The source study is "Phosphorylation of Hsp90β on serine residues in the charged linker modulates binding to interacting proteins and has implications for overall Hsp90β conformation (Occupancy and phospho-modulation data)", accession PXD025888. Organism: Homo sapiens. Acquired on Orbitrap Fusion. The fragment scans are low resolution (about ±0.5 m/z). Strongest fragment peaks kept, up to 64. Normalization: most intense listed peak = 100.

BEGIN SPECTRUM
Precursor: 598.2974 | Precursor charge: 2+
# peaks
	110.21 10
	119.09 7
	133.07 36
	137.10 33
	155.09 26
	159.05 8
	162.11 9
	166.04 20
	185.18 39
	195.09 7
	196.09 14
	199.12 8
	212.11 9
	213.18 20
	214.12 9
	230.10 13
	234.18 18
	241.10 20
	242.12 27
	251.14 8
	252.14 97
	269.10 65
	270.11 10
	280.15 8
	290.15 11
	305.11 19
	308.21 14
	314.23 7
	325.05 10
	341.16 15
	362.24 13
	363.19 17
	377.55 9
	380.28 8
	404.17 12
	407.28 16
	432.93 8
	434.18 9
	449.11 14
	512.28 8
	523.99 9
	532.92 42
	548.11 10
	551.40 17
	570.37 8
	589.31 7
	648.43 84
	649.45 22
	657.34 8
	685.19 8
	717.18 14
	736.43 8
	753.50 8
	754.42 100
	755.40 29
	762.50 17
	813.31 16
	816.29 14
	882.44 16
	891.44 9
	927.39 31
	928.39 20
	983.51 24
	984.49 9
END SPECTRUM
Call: SGC[Carbamidomethyl]ENPPIVSK[Label:13C(6)15N(2)] (0.99)
PTMs: carbamidomethylation on C3 and a heavy SILAC label on K11
Chemical formula: C43[13C]6H82N12[15N]2O18S
Taxon: Homo sapiens
Explained peaks:
  137.10 y1-H2O
  155.09 y1
  242.12 y2
  305.11 b3
  341.16 y3
  434.18 b4
  548.11 b5
  551.40 y5
  589.31 precursor-H2O++
  648.43 y6
  649.45 y6 isotope
  762.50 y7
  891.44 y8